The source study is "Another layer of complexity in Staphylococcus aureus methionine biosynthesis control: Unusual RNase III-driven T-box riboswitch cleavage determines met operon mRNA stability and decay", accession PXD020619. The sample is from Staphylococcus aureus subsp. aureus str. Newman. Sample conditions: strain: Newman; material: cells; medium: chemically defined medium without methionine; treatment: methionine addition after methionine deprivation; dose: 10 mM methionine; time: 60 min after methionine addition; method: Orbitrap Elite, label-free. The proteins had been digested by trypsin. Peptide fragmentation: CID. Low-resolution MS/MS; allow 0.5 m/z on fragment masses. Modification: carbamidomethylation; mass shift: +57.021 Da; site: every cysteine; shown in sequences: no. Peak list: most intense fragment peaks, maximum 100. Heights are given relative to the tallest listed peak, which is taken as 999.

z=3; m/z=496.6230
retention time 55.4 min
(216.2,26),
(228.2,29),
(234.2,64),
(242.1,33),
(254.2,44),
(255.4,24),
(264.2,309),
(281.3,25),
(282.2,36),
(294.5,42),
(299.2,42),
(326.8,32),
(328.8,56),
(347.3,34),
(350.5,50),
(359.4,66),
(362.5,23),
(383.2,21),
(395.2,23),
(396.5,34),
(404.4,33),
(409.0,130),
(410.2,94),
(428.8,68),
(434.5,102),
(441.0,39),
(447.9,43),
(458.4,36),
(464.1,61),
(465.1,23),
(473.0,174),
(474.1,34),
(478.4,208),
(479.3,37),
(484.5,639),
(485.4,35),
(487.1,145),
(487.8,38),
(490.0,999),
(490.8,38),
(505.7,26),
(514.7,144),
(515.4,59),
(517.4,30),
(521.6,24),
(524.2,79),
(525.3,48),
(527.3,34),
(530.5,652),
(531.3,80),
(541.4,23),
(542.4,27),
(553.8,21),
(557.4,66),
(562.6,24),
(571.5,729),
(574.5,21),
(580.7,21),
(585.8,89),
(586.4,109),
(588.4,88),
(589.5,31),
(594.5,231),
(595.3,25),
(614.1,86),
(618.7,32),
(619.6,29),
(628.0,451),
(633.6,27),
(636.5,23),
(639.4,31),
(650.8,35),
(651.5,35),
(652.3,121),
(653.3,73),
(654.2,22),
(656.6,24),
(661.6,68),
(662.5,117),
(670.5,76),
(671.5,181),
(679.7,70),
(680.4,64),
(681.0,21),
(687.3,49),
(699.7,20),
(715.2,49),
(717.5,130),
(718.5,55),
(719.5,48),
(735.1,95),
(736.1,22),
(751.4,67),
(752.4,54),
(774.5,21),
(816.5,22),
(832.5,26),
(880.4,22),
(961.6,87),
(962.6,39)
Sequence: RRVDELTSALISK
Confidence in the match: 0.99
Modifications: none | Elemental formula: C63H114N20O21 | Monoisotopic mass: 1486.8467 Da | Explained intensity: 25% | Bond coverage: 7 of 12 | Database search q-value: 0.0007 | Protein: DEAD-box ATP-dependent RNA helicase CshA (cshA, Q99SH6) | Residues: 251-263 | Organism: Staphylococcus aureus | Observed mass: 1486.847 Da | Residues whose order the peaks leave open: V3-D4, L6-A9
Peak annotations: 234.2 y2, 264.2 b4++, 347.3 y3, 514.7 b9++, 527.3 b4, 571.5 b10++, 588.4 y11++, 628.0 b11++, 662.5 b12-H2O++, 671.5 b12++, 832.5 y8, 961.6 y9, 962.6 y9 iso1